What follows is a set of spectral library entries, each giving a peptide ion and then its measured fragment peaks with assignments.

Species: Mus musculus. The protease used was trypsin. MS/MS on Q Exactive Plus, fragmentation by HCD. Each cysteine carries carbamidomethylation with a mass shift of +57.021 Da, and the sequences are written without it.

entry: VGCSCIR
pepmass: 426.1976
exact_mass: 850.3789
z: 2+
60.045,35 (immonium S)
70.066,110
72.082,444 (immonium V)
74.061,27
84.045,68
84.082,1000
86.097,223 (immonium L/I)
101.072,38
101.108,45
102.055,52
104.053,32
110.072,61
116.071,135
120.081,113
129.103,462 (a2)
130.087,117
133.043,72 (immonium C(cam))
147.113,185
157.097,44 (b2)
166.062,63
169.097,36
175.119,78 (y1)
234.124,36
251.151,87
294.182,42
351.202,47
405.210,54
417.229,86
432.256,42
438.236,63
448.234,33 (y3)
509.274,63
533.286,27
535.266,84 (y4)
557.304,26
600.348,147
665.363,44
695.298,51 (y5)
722.384,322
752.316,145 (y6)
Posterior probability: 99%

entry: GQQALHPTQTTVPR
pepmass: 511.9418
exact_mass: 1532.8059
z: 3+
110.071,564 (immonium H)
129.066,323
129.102,397
130.086,145
136.075,152
141.065,114
143.118,241
147.112,193
152.034,166
157.097,163
169.061,364 (b2-NH3)
171.076,244
171.112,148
175.119,333 (y1)
185.091,145
186.087,347 (b2)
187.108,159
189.087,226
199.180,107
217.082,287
246.126,118
251.150,136
272.172,163 (y2)
279.133,163
322.186,138 (internal ALH)
404.201,510
405.223,152
451.263,152
472.287,124 (y4)
573.337,136 (y5)
623.314,405 (b12-NH3++)
666.359,105 (y12-NH3++)
710.346,890
745.358,147
802.436,112 (y7)
807.400,723
808.414,262
854.374,206
899.492,1000 (y8)
1036.541,113 (y9)
Posterior probability: 99%

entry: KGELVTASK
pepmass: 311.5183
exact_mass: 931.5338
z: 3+
70.066,88
72.081,1000 (immonium V)
72.086,23
74.061,112 (y1++)
84.045,58 (immonium E-H2O)
84.081,418 (immonium K-NH3)
86.097,289 (immonium L/I)
97.445,66
102.055,34 (immonium E)
110.072,63
120.081,95
129.102,216 (y1-H2O)
130.086,69 (y1-NH3)
136.075,41
145.097,36 (internal TA-CO)
147.113,135 (y1)
158.092,24
159.112,20
173.092,57 (internal TA)
175.119,287
186.124,21 (b2)
189.086,44
192.014,64
197.164,38
216.134,58 (y2-H2O)
234.145,193 (y2)
252.957,64
276.166,35
277.140,21
294.167,57
295.150,41
300.154,21 (internal GEL)
305.181,91 (y3)
315.166,59 (b3)
400.255,74 (a4)
406.229,161 (y4)
410.240,23 (b4-H2O)
416.717,107
428.250,213 (b4)
599.326,44
Posterior probability: 99%

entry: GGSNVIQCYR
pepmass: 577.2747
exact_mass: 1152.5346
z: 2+
84.045,138 (immonium Q-NH3)
84.081,240
86.097,647 (immonium L/I)
97.444,145
101.071,82 (immonium Q)
102.055,107
110.071,93
120.081,166
129.102,473
130.086,205
136.076,256 (immonium Y)
147.113,473
175.119,216 (y1)
187.144,94
202.082,103 (b3)
215.138,203
217.082,250
230.149,220
248.160,1000
271.104,88
286.103,90
299.098,54 (b4-NH3)
330.165,548
343.234,90
359.203,53
361.243,854
370.170,142
413.200,218
415.193,130 (b5)
431.211,393
476.272,97
498.209,181 (y3)
533.291,51
559.309,351
626.270,547 (y4)
687.376,118
739.355,855 (y5)
795.356,56
838.423,213 (y6)
850.438,55
Posterior probability: 99%